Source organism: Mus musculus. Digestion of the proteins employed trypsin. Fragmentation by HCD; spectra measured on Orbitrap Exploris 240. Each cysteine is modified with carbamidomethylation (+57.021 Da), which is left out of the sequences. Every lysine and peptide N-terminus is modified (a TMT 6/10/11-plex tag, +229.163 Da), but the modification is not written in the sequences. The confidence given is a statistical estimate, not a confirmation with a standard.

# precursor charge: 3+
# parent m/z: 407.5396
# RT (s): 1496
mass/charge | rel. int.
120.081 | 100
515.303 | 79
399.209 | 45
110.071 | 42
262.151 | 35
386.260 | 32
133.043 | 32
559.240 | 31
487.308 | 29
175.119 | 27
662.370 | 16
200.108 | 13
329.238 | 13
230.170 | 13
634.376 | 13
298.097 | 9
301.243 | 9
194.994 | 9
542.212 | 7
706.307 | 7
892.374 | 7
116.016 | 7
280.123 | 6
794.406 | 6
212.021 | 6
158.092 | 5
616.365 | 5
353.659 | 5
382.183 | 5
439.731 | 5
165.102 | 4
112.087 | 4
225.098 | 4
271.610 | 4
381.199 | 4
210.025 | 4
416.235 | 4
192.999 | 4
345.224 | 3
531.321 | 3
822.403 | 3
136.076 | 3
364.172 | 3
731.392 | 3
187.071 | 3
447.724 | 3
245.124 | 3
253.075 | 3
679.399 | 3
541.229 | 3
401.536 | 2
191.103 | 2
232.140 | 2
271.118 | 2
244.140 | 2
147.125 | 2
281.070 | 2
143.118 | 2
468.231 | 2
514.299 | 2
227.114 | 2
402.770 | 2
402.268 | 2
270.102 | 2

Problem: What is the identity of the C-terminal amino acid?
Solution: R = arginine.

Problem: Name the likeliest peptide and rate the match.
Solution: VGEFCHSR
Confidence in the match: 99%

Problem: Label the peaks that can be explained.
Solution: 110.071 Imm-H | 112.087 Imm-R-NH3 | 120.081 Imm-F | 133.043 Imm-C(cam) | 158.092 y1-NH3 | 175.119 y1 | 187.071 internal-GE | 191.103 y3-H2O^2 | 200.108 y3^2 | 225.098 internal-HS | 230.170 tag ion | 244.140 y2-H2O | 245.124 y2-NH3 | 262.151 y2 | 270.102 internal-CH-CO | 271.118 y4-H2O^2 | 271.610 y4-NH3^2 | 280.123 y4^2 | 298.097 internal-CH | 301.243 a1 | 329.238 b1 | 353.659 y5^2 | 381.199 y3-H2O | 382.183 y3-NH3 | 386.260 b2 | 399.209 y3 | 401.536 precursor-H2O^3 | 487.308 a3 | 515.303 b3 | 541.229 y4-H2O | 542.212 y4-NH3 | 559.240 y4 | 634.376 a4 | 662.370 b4 | 706.307 y5 | 794.406 a5 | 822.403 b5 | 892.374 y7